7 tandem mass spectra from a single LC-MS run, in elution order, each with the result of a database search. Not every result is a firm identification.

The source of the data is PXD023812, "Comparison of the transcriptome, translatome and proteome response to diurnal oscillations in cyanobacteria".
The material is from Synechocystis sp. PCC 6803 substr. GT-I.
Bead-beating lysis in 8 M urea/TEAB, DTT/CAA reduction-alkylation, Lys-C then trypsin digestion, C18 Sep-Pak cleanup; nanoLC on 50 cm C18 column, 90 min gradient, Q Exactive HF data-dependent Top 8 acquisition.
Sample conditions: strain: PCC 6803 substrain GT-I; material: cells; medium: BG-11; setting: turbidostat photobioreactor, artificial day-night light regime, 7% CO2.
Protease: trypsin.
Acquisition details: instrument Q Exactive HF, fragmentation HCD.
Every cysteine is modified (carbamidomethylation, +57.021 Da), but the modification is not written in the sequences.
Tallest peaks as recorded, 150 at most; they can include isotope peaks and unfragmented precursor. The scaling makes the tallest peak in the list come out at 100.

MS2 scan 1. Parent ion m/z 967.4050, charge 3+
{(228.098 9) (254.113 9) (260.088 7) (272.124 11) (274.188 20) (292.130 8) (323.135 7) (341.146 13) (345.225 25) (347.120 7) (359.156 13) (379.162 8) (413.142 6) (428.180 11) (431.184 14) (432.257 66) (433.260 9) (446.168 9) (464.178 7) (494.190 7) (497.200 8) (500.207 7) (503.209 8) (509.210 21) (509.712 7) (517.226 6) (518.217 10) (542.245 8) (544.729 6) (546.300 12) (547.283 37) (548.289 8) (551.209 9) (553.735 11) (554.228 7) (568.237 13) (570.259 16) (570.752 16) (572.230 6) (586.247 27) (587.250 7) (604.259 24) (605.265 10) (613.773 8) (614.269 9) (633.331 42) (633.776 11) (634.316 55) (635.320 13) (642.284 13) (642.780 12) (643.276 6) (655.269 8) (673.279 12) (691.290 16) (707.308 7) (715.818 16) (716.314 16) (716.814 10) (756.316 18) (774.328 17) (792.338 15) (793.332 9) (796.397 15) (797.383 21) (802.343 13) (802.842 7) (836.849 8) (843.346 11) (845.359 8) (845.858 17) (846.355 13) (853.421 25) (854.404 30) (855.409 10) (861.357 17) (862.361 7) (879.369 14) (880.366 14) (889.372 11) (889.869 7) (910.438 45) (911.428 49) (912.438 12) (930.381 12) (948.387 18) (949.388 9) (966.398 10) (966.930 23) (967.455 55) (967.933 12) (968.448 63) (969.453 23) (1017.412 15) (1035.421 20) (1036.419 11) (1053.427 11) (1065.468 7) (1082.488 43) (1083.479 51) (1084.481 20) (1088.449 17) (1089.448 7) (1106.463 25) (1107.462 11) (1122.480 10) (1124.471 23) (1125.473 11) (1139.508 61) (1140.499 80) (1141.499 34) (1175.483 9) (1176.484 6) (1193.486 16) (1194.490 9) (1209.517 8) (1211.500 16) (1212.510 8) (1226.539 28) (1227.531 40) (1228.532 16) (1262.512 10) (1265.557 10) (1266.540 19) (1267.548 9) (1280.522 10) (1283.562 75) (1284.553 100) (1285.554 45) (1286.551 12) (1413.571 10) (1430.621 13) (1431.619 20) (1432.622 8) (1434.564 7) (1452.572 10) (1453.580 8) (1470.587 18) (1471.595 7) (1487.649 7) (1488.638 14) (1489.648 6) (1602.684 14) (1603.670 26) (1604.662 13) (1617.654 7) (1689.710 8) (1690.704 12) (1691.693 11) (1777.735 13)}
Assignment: SPSSSSASTSSSASSN[Deamidated]GFGSGN[Deamidated]GGGYSNSAVR
Match probability: 80%
Runners-up: SPSSSSASTSSSASSN[Deamidated]GFGSGNGGGYSN[Deamidated]SAVR (20%)
Protein: Carboxysome assembly protein CcmM (ccmM, P72758) | Residues: 571-602
Peak assignments for the first candidate:
b3-H2O	254.113
internal SN[Deamidated]G	260.088
b3	272.124
y2	274.188
internal FGS	292.130
b4-H2O	341.146
y3	345.225
internal SSN[Deamidated]G	347.120
b4	359.156
b5-H2O	428.180
y4	432.257
y4 M+1	433.260
internal PSSSSA	517.226
y5	546.300
y12++	570.259
b7-H2O	586.247
b7-H2O M+1	587.250
b7	604.259
b7 M+1	605.265
y13++	613.773
y6	633.331
y14-NH3++	633.776
y14++	642.284
y14++ M+1	642.780
y14++ M+2	643.276
b8-H2O	673.279
b8	691.290
y15-NH3++	707.308
y15++	715.818
y15++ M+1	716.314
y15++ M+2	716.814
b9-H2O	774.328
b9	792.338
y7	796.397
y18-NH3++	836.849
y18++	845.359
y8	853.421
b10-H2O	861.357
b10-H2O M+1	862.361
b10	879.369
y19-NH3++	880.366
y9	910.438
b11-H2O	948.387
b11-H2O M+1	949.388
b12-H2O	1035.421
b12-H2O M+1	1036.419
b12	1053.427
y11-NH3	1065.468
y11	1082.488
b13-H2O	1106.463
b13-H2O M+1	1107.462
y12-NH3	1122.480
b13	1124.471
b13 M+1	1125.473
y12	1139.508
b14-H2O	1193.486
b14-H2O M+1	1194.490
y13-NH3	1209.517
b14	1211.500
b14 M+1	1212.510
y13	1226.539
y14-H2O	1265.557
y14-NH3	1266.540
y14-NH3 M+1	1267.548
b15-H2O	1280.522
y14	1283.562
b16	1413.571
y15	1430.621
y15 M+1	1431.619
y15 M+2	1432.622
b17-H2O	1452.572
b17-H2O M+1	1453.580
b17	1470.587
b17 M+1	1471.595
y16	1487.649
y17	1602.684
b18	1617.654
y18	1689.710
y18 M+1	1690.704
y18 M+2	1691.693

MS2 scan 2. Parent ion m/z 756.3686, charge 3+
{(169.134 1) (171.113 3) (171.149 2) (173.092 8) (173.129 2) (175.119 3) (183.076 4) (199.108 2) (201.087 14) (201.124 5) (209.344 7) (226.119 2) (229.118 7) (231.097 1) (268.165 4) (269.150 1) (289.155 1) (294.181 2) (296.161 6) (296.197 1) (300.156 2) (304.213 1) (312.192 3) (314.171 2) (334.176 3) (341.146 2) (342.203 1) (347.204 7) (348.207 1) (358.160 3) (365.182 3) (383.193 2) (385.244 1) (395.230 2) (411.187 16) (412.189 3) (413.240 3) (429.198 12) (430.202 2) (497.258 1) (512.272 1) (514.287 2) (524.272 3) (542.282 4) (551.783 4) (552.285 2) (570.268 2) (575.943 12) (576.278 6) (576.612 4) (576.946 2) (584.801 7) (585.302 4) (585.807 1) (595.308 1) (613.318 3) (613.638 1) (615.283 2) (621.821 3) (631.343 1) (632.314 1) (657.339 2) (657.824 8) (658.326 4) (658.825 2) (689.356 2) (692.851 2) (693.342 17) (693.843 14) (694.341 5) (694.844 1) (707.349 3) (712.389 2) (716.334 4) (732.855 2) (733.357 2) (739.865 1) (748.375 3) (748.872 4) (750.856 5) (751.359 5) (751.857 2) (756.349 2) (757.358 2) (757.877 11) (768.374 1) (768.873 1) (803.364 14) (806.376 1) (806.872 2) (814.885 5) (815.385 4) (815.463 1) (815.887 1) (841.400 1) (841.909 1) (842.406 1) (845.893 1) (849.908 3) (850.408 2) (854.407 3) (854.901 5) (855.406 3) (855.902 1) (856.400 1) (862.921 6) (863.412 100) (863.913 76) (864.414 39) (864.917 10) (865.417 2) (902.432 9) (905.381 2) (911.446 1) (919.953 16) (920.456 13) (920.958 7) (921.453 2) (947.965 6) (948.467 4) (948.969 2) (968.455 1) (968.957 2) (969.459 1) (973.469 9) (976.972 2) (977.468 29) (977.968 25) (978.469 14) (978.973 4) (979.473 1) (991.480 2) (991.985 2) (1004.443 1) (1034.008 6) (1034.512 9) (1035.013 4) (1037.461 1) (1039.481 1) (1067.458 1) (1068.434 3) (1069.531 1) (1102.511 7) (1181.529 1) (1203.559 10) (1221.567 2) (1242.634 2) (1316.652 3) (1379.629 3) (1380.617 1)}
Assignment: EAIDLPQDAPN[Deamidated]RQEVQDTAR
Match probability: 98%
Explained intensity: 70% | Protein: Photosystem II lipoprotein Psb27 (psb27, P74367) | Residues: 48-67 | Order not fixed by the main ion series: P10-N11, R12-E14, V15-D17, T18-A19
Peak assignments:
a2	173.092
y1	175.119
b2-H2O	183.076
b2	201.087
internal ID-CO	201.124
internal PQ	226.119
internal ID	229.118
b3-H2O	296.161
internal AID	300.156
b3	314.171
internal PQD	341.146
internal IDL	342.203
y3	347.204
y3 M+1	348.207
b4-H2O	411.187
b4-H2O M+1	412.189
internal AIDL	413.240
b4	429.198
b4 M+1	430.202
a5	514.287
b5-H2O	524.272
b5	542.282
y9++	551.783
y9++ M+1	552.285
y11++	657.824
y11++ M+1	658.326
y11++ M+2	658.825
y6	689.356
y12++	693.342
y12++ M+1	693.843
y12++ M+2	694.341
y12++ M+3	694.844
y13++	750.856
y13++ M+1	751.359
y13++ M+2	751.857
y14-NH3++	806.376
y14-NH3++ M+1	806.872
y14++	814.885
y14++ M+1	815.385
y14++ M+2	815.887
y15-H2O++	854.407
y15-NH3++	854.901
y15-NH3++ M+1	855.406
y15-NH3++ M+2	855.902
y15-NH3++ M+3	856.400
y15++	863.412
y15++ M+1	863.913
y15++ M+2	864.414
y15++ M+3	864.917
y16-NH3++	911.446
y16++	919.953
y16++ M+1	920.456
y16++ M+2	920.958
y16++ M+3	921.453
y17-H2O++	968.455
y17-NH3++	968.957
y17-NH3++ M+1	969.459
y17++	977.468
y17++ M+1	977.968
y17++ M+2	978.469
y17++ M+3	978.973
y18++	1034.008
y18++ M+1	1034.512
y18++ M+2	1035.013
y19++	1069.531

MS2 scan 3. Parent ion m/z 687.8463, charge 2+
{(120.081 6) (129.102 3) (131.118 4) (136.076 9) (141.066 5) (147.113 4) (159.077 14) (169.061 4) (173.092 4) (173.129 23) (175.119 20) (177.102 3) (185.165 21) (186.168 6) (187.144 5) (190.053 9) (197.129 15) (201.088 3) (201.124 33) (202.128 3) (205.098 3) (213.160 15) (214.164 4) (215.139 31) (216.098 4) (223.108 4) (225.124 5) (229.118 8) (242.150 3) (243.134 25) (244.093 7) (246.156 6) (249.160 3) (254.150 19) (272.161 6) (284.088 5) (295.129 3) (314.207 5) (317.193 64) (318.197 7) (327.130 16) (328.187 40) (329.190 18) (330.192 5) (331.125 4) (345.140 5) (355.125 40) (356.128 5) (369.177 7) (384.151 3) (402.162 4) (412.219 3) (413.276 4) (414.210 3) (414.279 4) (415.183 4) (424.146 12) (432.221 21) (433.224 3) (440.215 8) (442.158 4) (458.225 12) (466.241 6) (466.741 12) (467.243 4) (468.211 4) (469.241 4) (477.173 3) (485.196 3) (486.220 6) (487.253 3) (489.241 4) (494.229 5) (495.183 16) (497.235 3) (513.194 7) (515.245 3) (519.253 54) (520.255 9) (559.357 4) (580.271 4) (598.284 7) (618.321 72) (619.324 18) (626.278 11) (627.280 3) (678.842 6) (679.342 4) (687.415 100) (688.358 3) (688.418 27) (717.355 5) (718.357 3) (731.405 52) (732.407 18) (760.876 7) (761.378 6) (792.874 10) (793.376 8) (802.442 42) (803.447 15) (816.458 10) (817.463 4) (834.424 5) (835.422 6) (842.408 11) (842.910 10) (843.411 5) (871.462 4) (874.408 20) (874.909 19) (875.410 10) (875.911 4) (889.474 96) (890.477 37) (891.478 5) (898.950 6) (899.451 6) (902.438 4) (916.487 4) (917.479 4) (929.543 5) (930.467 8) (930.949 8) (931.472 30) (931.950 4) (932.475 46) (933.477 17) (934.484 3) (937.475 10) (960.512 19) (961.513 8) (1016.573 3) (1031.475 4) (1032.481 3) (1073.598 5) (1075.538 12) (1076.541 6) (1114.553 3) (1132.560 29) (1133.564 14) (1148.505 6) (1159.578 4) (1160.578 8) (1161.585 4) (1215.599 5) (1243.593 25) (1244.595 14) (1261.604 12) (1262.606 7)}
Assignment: no confident match

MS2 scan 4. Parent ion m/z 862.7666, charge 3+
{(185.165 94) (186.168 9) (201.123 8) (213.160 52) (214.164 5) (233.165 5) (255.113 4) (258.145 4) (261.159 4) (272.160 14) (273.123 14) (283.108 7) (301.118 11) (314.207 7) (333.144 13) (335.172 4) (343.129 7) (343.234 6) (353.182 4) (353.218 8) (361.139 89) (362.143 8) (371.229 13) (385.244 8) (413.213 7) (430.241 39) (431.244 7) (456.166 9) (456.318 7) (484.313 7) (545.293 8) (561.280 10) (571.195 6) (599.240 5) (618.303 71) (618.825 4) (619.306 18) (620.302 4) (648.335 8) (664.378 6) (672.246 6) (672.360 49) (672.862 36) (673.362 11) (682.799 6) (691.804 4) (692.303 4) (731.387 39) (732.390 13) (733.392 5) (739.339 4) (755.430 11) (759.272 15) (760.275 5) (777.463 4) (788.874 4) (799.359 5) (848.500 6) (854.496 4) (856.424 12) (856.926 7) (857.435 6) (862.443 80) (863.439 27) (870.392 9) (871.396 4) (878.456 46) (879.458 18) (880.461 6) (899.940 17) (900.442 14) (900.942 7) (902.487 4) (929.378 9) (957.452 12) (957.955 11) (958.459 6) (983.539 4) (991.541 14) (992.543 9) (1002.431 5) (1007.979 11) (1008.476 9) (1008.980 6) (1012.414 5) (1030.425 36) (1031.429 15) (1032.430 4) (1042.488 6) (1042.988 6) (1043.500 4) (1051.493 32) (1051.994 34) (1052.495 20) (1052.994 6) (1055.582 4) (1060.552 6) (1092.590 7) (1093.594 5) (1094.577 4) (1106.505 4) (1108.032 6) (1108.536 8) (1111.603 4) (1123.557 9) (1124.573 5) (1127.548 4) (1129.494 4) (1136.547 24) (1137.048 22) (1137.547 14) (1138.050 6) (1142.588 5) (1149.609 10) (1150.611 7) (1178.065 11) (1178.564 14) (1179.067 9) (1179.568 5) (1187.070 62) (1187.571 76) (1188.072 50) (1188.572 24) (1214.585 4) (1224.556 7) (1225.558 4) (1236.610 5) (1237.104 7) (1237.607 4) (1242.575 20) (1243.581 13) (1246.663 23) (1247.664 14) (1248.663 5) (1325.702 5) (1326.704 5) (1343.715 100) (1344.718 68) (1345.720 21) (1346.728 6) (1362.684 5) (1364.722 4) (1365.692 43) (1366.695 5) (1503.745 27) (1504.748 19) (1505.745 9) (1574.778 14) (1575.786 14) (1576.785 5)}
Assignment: IVTGLSTN[Deamidated]SHACPPGTLFIGMPGTR with an M+1 precursor
Match probability: 90%
Explained intensity: 73% | Protein: UDP-N-acetylmuramoyl-L-alanyl-D-glutamate--2,6-diaminopimelate ligase (murE, Q55469) | Residues: 34-58 | Order not fixed by the main ion series: P22-R25
Peak assignments:
a2	185.165
a2 M+1	186.168
internal VT	201.123
b2	213.160
b2 M+1	214.164
internal LF-CO	233.165
internal VTG	258.145
internal LF	261.159
internal TGL	272.160
b3	314.207
a4	343.234
internal PPGT	353.182
b4-H2O	353.218
b4	371.229
y4-NH3	413.213
y4	430.241
y4 M+1	431.244
internal SHAC	456.166
a5	456.318
b5	484.313
y5	561.280
y6	618.303
y6 M+1	619.306
y13++	672.360
y13++ M+1	672.862
y13++ M+2	673.362
y7	731.387
y7 M+1	732.390
y7 M+2	733.392
b16-H2O++	788.874
y16++	856.424
y16++ M+1	856.926
y16++ M+2	857.435
y8	878.456
y8 M+1	879.458
y8 M+2	880.461
y17++	899.940
y17++ M+1	900.442
y17++ M+2	900.942
y18++	957.452
y18++ M+1	957.955
y18++ M+2	958.459
y9	991.541
y9 M+1	992.543
y19++	1007.979
y19++ M+1	1008.476
y19++ M+2	1008.980
y20-H2O++	1042.488
y20-H2O++ M+1	1042.988
y20++	1051.493
y20++ M+1	1051.994
y20++ M+2	1052.495
y20++ M+3	1052.994
y10	1092.590
y10 M+1	1093.594
y21++	1108.032
y21++ M+1	1108.536
y22-H2O++	1127.548
y22++	1136.547
y22++ M+1	1137.048
y22++ M+2	1137.547
y22++ M+3	1138.050
y11	1149.609
y11 M+1	1150.611
y23-H2O++	1178.065
y23-H2O++ M+1	1178.564
y23-H2O++ M+2	1179.067
y23-H2O++ M+3	1179.568
y23++	1187.070
y23++ M+1	1187.571
y23++ M+2	1188.072
y23++ M+3	1188.572
a12	1214.585
y24++	1236.610
y24++ M+1	1237.104
y24++ M+2	1237.607
b12	1242.575
b12 M+1	1243.581
y12	1246.663
y12 M+1	1247.664
y12 M+2	1248.663
y13-H2O	1325.702
y13-H2O M+1	1326.704
y13	1343.715
y13 M+1	1344.718
y13 M+2	1345.720
y13 M+3	1346.728
y14	1503.745
y14 M+1	1504.748
y14 M+2	1505.745
y15	1574.778
y15 M+1	1575.786
y15 M+2	1576.785

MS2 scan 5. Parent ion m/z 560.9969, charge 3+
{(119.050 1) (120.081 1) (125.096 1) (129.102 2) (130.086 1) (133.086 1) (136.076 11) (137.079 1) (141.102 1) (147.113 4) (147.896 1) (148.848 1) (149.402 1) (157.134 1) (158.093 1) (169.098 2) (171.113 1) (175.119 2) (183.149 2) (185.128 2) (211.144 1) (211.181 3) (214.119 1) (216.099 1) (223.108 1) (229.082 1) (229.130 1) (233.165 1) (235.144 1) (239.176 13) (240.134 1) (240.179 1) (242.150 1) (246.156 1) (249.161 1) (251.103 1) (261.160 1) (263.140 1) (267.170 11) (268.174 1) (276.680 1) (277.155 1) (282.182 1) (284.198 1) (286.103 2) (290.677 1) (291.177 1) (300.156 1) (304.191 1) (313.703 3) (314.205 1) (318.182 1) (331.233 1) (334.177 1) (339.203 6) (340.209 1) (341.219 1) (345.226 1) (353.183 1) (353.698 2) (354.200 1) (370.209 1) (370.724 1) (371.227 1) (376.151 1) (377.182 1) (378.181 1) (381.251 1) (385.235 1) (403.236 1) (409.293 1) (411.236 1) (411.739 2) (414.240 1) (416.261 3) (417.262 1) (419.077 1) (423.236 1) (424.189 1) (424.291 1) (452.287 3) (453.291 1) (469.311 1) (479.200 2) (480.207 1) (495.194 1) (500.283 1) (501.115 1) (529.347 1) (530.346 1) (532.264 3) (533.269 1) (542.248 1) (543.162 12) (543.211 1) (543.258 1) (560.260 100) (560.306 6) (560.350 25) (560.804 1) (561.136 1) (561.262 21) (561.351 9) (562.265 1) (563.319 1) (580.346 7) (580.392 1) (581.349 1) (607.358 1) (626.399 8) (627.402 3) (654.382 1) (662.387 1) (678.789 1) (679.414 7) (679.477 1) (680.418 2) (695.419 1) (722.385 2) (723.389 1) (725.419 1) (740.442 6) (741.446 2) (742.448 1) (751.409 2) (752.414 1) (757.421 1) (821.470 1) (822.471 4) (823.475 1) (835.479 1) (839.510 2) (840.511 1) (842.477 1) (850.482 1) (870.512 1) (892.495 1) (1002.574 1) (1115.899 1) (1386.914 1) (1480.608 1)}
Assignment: [Delta:H(2)C(2)]-IAQLQVYVNPIAVAR
Match probability: 90%
Explained intensity: 24% | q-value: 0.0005 | Protein: CyanoQ (psbQ, P73048) | Residues: 38-52 | Order not fixed by the main ion series: I1-A2
Peak assignments:
Y immonium	136.076
Y immonium M+1	137.079
internal IA-CO	157.134
y1-NH3	158.093
internal AV	171.113
y1	175.119
a2	183.149
internal IA	185.128
b2	211.144
internal VN	214.119
y2-NH3	229.130
internal VY-CO	235.144
internal QL	242.150
y2	246.156
internal VY	263.140
internal PIA	282.182
internal IAV	284.198
y6++	313.703
y6++ M+1	314.205
b3	339.203
b3 M+1	340.209
internal LQV	341.219
y3	345.226
internal QLQ	370.209
y7++	370.724
y7++ M+1	371.227
internal YVN	377.182
internal PIAV	381.251
y4	416.261
y4 M+1	417.262
a4	424.291
b4	452.287
b4 M+1	453.291
y5	529.347
y5 M+1	530.346
b5-NH3	563.319
b5	580.346
b5 M+1	581.349
y6	626.399
y6 M+1	627.402
b6-NH3	662.387
b6	679.414
b6 M+1	680.418
y7	740.442
y7 M+1	741.446
y7 M+2	742.448
y8	839.510
y8 M+1	840.511
b7	842.477
y9	1002.574

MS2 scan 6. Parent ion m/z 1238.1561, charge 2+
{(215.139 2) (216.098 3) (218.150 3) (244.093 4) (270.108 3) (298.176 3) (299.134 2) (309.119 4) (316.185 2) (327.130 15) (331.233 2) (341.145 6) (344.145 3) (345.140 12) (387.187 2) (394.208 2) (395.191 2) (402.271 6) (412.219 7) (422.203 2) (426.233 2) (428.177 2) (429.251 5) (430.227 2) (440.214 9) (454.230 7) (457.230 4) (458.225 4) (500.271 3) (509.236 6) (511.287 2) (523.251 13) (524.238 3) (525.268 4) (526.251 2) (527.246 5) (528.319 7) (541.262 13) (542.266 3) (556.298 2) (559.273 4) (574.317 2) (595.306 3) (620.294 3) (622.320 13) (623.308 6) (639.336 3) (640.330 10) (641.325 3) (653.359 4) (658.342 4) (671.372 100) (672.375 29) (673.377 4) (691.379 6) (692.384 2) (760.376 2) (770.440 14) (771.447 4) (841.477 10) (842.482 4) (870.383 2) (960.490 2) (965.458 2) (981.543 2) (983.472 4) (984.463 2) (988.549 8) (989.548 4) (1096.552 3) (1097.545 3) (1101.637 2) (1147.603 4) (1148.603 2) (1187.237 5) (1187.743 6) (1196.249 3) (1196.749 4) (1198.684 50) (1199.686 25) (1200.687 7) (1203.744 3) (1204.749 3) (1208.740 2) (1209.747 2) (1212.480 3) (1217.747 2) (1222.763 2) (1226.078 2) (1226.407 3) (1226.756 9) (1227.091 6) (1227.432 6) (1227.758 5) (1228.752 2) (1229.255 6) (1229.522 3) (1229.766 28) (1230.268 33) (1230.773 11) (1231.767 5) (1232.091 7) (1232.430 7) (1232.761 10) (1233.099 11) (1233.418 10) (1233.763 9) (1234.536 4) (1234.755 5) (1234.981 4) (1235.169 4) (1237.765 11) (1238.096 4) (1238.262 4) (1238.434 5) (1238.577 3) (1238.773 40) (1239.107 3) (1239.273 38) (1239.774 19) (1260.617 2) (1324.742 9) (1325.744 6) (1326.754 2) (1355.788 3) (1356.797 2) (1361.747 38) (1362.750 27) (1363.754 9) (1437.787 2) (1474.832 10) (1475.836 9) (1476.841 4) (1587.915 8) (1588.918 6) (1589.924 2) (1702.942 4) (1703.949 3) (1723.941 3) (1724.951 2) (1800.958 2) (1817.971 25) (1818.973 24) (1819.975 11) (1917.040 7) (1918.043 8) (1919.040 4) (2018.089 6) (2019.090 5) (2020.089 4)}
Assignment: ENTLTVN[Deamidated]DLIYPLFAVPGN[Deamidated]AIAK
Match probability: 99%
Explained intensity: 55% | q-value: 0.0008 | Protein: Delta-aminolevulinic acid dehydratase (hemB, P77969) | Residues: 22-44 | Order not fixed by the main ion series: E1-N2, G18-N19, A22-K23
Peak assignments:
internal TL	215.139
a2	216.098
y2	218.150
b2	244.093
internal PGN[Deamidated]	270.108
internal TLT-H2O	298.176
internal TLT	316.185
b3-H2O	327.130
y3	331.233
internal PGN[Deamidated]A	341.145
internal N[Deamidated]DL	344.145
b3	345.140
y4	402.271
internal PLFA	429.251
a4	430.227
b4-H2O	440.214
internal PGN[Deamidated]AI	454.230
internal N[Deamidated]DLI	457.230
b4	458.225
y5-NH3	500.271
internal PGN[Deamidated]AIA	525.268
internal PLFAV	528.319
b5-H2O	541.262
b5-H2O M+1	542.266
b5	559.273
y6	574.317
b6-H2O	640.330
b6	658.342
y7	671.372
y7 M+1	672.375
y7 M+2	673.377
y8	770.440
y8 M+1	771.447
y9	841.477
y9 M+1	842.482
b8-H2O	870.383
b9-H2O	983.472
y10	988.549
y10 M+1	989.548
b10-H2O	1096.552
y11	1101.637
y12	1198.684
y12 M+1	1199.686
y12 M+2	1200.687
y13	1361.747
y13 M+1	1362.750
y13 M+2	1363.754
y14	1474.832
y14 M+1	1475.836
y14 M+2	1476.841
y15	1587.915
y15 M+1	1588.918
y15 M+2	1589.924
y16	1702.942
y16 M+1	1703.949
y17-NH3	1800.958
y17	1817.971
y17 M+1	1818.973
y17 M+2	1819.975
y18	1917.040
y18 M+1	1918.043
y18 M+2	1919.040
y19	2018.089
y19 M+1	2019.090
y19 M+2	2020.089

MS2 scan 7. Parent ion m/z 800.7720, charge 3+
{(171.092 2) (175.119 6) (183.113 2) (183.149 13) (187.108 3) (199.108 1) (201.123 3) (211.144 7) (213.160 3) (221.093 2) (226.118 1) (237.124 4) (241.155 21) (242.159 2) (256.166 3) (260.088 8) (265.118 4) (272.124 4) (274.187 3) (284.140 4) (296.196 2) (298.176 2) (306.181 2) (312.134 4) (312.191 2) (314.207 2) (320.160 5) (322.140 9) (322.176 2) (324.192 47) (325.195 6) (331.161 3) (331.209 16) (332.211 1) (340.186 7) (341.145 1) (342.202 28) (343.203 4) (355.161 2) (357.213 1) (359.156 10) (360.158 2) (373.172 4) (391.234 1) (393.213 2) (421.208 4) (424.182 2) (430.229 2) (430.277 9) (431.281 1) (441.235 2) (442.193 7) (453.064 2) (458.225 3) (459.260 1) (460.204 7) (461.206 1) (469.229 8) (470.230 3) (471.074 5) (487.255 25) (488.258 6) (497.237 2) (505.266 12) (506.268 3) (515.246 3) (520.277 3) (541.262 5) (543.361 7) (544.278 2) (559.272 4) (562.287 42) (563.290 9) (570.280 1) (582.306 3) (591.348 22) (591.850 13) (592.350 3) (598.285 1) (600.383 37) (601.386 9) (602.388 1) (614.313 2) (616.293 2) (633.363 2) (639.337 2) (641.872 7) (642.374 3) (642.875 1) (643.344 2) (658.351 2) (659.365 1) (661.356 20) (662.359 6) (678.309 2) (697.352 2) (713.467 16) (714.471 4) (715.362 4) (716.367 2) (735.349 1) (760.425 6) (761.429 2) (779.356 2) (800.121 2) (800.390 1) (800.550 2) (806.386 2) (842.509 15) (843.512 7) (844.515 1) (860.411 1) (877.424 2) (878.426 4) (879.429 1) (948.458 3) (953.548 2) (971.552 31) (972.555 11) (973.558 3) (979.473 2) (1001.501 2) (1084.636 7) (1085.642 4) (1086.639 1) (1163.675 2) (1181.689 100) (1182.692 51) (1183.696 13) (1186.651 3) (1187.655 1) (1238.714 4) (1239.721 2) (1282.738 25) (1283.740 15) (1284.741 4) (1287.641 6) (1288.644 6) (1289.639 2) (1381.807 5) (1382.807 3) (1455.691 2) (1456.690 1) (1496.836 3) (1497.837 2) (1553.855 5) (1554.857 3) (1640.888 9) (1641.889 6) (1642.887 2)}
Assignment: [Formyl]-LVTYGVVSGDVTPIEEIGLVGVR
Match probability: 85%
Explained intensity: 85% | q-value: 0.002 | Protein: Allophycocyanin alpha chain (apcA, Q01951) | Residues: 91-113 | Order not fixed by the main ion series: L1-V2
Peak assignments:
y1	175.119
internal VT-H2O	183.113
internal PI-CO	183.149
internal VS	187.108
internal TP	199.108
internal VT	201.123
internal PI	211.144
a2	213.160
internal YG	221.093
internal TY-CO	237.124
b2	241.155
b2 M+1	242.159
internal GVV	256.166
internal SGD	260.088
internal TY	265.118
internal GDV	272.124
y2	274.187
internal VTP	298.176
internal TPI	312.191
a3	314.207
internal YGV	320.160
internal TYG	322.140
internal PIE-H2O	322.176
b3-H2O	324.192
b3-H2O M+1	325.195
y3	331.209
y3 M+1	332.211
internal PIE	340.186
b3	342.202
b3 M+1	343.203
internal VSGD	359.156
internal VSGD M+1	360.158
internal GDVT	373.172
internal VTYG	421.208
y4	430.277
y4 M+1	431.281
internal TPIE	441.235
internal PIEE	469.229
internal PIEE M+1	470.230
b4-H2O	487.255
b4-H2O M+1	488.258
b4	505.266
b4 M+1	506.268
y5	543.361
b5-H2O	544.278
b5	562.287
b5 M+1	563.290
y11++	591.348
y11++ M+1	591.850
y11++ M+2	592.350
y6	600.383
y6 M+1	601.386
y6 M+2	602.388
y12-NH3++	633.363
internal PIEEIG	639.337
y12++	641.872
y12++ M+1	642.374
y12++ M+2	642.875
b6-H2O	643.344
b6	661.356
b6 M+1	662.359
y7	713.467
y7 M+1	714.471
b7	760.425
b7 M+1	761.429
y8	842.509
y8 M+1	843.512
y8 M+2	844.515
y9-H2O	953.548
y9	971.552
y9 M+1	972.555
y9 M+2	973.558
b10-H2O	1001.501
y10	1084.636
y10 M+1	1085.642
y10 M+2	1086.639
y11-H2O	1163.675
y11	1181.689
y11 M+1	1182.692
y11 M+2	1183.696
y12	1282.738
y12 M+1	1283.740
y12 M+2	1284.741
y13	1381.807
y13 M+1	1382.807
y14	1496.836
y14 M+1	1497.837
y15	1553.855
y15 M+1	1554.857
y16	1640.888
y16 M+1	1641.889
y16 M+2	1642.887